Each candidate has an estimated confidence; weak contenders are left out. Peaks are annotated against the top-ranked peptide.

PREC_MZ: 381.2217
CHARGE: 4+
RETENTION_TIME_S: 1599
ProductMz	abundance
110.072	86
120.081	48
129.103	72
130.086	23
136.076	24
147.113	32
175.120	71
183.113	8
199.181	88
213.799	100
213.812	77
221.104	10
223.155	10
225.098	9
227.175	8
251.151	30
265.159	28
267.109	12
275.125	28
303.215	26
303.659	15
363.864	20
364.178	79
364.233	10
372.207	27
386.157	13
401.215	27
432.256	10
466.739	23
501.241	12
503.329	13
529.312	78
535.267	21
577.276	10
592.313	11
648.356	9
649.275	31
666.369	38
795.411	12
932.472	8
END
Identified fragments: 147.113 (y1), 303.215 (y2), 432.256 (y3), 529.312 (y4), 265.159 (y4^2), 666.369 (y5), 795.411 (y6), 932.472 (y7), 466.739 (y7^2), 535.267 (y8^2), 648.356 (y10^2), 227.175 (b2), 364.233 (b6^2), 129.103 (y1-H2O), 130.086 (y1-NH3), 199.181 (a2), 110.072 (imm(H))
Proposed peptide: LILLHHEHPERK
Probability: 99%
Chemical formula: C69H112N22O17; Calculated monoisotopic mass: 1520.8576 Da; Cleavages seen: 9 of 11; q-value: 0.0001; Protein: AT-rich interactive domain-containing protein 1B (ARID1B, Q8NFD5); Position in protein: 2048-2059; Measured neutral mass: 1520.858 Da; Stretches of unproven order: none

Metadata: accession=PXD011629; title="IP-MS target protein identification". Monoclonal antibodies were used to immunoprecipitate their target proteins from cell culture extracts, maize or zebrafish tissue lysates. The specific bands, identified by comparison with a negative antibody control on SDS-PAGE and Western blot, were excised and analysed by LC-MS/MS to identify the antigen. Conditions of this sample: material: SDS-PAGE gel band of immunoprecipitate; treatment: immunoprecipitation with monoclonal antibody; extract: antibody pull-down, in-gel digest. The peptides come from proteins digested with trypsin. The method of fragmentation was HCD.